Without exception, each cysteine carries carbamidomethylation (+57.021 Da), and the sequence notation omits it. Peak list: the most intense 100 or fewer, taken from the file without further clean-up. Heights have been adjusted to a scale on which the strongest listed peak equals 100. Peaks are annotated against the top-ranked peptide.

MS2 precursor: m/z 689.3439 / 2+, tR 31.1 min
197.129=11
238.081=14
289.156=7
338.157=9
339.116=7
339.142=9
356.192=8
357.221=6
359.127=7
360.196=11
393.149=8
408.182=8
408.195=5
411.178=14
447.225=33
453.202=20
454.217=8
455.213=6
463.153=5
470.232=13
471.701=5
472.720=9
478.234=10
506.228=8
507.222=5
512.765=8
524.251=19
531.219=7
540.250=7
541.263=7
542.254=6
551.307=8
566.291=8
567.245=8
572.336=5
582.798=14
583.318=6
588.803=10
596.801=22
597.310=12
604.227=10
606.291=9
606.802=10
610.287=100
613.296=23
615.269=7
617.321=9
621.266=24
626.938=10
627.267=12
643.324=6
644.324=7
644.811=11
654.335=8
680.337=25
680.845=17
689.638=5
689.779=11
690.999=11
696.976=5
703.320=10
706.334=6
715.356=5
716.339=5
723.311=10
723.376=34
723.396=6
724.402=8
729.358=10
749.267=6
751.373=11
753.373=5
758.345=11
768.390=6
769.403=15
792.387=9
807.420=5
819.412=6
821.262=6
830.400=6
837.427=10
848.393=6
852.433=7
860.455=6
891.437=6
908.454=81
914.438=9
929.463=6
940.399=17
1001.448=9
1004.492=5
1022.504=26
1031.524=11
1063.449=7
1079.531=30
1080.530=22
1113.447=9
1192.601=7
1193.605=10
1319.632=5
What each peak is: 289.16 = y_2 | 356.19 = b_4 | 360.20 = y_3 | 447.23 = y_4 | 453.20 = b_5-17 | 470.23 = b_5 | 524.25 = b_6-17 | 540.25 = y_10^2 | 541.26 = b_6 | 596.80 = y_11^2 | 610.29 = y_5 | 644.81 = y_12-18^2 | 680.34 = precursor-18^2 | 706.33 = y_6-17 | 723.38 = y_6 | 751.37 = b_8-17 | 768.39 = b_8 | 819.41 = y_7-18 | 837.43 = y_7 | 891.44 = y_8-17 | 908.45 = y_8 | 914.44 = b_9-17 | 1001.45 = b_10-17 | 1004.49 = y_9-18 | 1022.50 = y_9 | 1079.53 = y_10 | 1080.53 = y_10 isotope | 1192.60 = y_11 | 1193.61 = y_11 isotope
Proposed peptides:
  ANLGNANIYSANR, 0.99
Chemical formula: C57H92N20O20; Theoretical neutral mass: 1376.6797 Da; Precursor error: -4.7 ppm; Matched intensity: 47%; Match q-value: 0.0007; Source protein: Porin (SAMN05444388_101124, A0A1M5FVJ1); Taxon: Flavobacterium johnsoniae; Termini: one end was not made by the enzyme

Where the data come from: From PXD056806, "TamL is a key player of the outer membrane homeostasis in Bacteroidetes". The specimen is from Flavobacterium johnsoniae. Experimental condition: medium: CYE medium. The digesting enzyme was trypsin. Data acquired on timsTOF Pro.